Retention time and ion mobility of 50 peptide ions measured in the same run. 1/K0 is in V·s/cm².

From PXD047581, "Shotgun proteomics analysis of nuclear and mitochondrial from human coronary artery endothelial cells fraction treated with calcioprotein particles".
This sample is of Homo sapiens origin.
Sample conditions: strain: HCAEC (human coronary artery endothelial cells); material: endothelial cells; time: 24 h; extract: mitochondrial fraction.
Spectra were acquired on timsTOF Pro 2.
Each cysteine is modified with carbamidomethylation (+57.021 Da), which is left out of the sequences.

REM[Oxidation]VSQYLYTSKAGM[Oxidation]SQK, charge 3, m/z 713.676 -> 1/K0 0.914, RT 50.8 min
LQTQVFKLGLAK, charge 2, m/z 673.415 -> 1/K0 1.000, RT 28.3 min
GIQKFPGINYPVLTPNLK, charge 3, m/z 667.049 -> 1/K0 0.867, RT 41.0 min
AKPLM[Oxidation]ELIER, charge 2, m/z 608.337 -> 1/K0 0.912, RT 18.8 min
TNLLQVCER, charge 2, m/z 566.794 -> 1/K0 0.870, RT 20.3 min
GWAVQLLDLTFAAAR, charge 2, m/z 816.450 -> 1/K0 1.141, RT 52.3 min
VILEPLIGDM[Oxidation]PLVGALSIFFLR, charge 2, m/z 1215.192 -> 1/K0 1.318, RT 54.6 min
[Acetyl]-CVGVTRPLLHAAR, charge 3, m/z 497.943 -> 1/K0 0.816, RT 15.1 min
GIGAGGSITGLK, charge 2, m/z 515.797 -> 1/K0 0.856, RT 19.4 min
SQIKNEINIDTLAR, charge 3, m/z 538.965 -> 1/K0 0.795, RT 24.6 min
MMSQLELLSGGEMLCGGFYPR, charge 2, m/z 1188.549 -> 1/K0 1.284, RT 50.3 min
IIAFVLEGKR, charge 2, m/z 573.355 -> 1/K0 0.928, RT 26.8 min
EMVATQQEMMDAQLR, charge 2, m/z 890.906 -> 1/K0 1.086, RT 27.7 min
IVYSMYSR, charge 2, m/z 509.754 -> 1/K0 0.834, RT 17.2 min
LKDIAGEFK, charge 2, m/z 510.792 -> 1/K0 0.849, RT 15.2 min
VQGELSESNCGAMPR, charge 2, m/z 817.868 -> 1/K0 1.001, RT 15.1 min
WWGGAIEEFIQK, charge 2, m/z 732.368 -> 1/K0 0.987, RT 46.6 min
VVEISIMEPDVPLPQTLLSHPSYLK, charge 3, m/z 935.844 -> 1/K0 1.049, RT 50.6 min
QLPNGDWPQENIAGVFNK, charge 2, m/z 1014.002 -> 1/K0 1.193, RT 41.7 min
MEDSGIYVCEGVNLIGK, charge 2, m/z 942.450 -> 1/K0 1.134, RT 38.8 min
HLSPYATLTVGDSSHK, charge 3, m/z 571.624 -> 1/K0 0.883, RT 17.1 min
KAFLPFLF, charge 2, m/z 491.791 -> 1/K0 0.817, RT 51.4 min
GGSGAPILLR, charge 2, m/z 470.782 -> 1/K0 0.808, RT 20.9 min
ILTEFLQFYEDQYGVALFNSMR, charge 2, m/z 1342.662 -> 1/K0 1.360, RT 53.5 min
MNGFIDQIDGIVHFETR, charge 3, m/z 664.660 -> 1/K0 0.918, RT 47.3 min
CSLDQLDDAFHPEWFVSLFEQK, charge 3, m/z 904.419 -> 1/K0 0.998, RT 52.7 min
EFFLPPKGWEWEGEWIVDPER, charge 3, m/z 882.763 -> 1/K0 1.016, RT 50.9 min
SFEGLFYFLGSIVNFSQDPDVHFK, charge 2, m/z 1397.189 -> 1/K0 1.470, RT 54.5 min
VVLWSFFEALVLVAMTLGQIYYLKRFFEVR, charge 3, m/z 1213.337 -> 1/K0 1.316, RT 54.8 min
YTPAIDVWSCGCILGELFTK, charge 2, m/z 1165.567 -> 1/K0 1.279, RT 52.6 min
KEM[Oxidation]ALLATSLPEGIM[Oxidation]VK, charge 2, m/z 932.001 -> 1/K0 1.133, RT 53.2 min
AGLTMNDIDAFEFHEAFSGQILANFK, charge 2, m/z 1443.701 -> 1/K0 1.426, RT 51.1 min
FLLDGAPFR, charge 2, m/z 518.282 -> 1/K0 0.835, RT 38.3 min
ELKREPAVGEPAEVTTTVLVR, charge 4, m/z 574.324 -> 1/K0 0.901, RT 27.0 min
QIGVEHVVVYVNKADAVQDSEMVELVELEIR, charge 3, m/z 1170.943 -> 1/K0 1.154, RT 49.3 min
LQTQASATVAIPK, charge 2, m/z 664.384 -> 1/K0 0.966, RT 20.4 min
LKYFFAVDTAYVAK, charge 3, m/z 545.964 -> 1/K0 0.830, RT 36.9 min
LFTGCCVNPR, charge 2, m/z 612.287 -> 1/K0 0.898, RT 17.0 min
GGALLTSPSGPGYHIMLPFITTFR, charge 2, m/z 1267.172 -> 1/K0 1.299, RT 51.1 min
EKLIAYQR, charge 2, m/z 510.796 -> 1/K0 0.854, RT 12.9 min
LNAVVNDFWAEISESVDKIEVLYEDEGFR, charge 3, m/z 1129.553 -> 1/K0 1.098, RT 54.5 min
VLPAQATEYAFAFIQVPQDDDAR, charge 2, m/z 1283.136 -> 1/K0 1.352, RT 50.6 min
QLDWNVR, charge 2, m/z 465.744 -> 1/K0 0.817, RT 20.5 min
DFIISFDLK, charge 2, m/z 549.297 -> 1/K0 0.896, RT 47.7 min
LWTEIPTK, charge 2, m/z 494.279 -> 1/K0 0.828, RT 24.9 min
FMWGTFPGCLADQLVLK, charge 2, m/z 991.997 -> 1/K0 1.196, RT 51.9 min
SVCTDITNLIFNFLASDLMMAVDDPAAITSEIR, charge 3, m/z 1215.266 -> 1/K0 1.175, RT 54.7 min
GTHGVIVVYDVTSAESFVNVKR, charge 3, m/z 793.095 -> 1/K0 1.016, RT 37.5 min
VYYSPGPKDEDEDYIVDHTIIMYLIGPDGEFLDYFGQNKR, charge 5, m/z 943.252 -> 1/K0 1.111, RT 52.6 min
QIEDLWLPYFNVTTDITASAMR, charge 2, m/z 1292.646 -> 1/K0 1.365, RT 53.1 min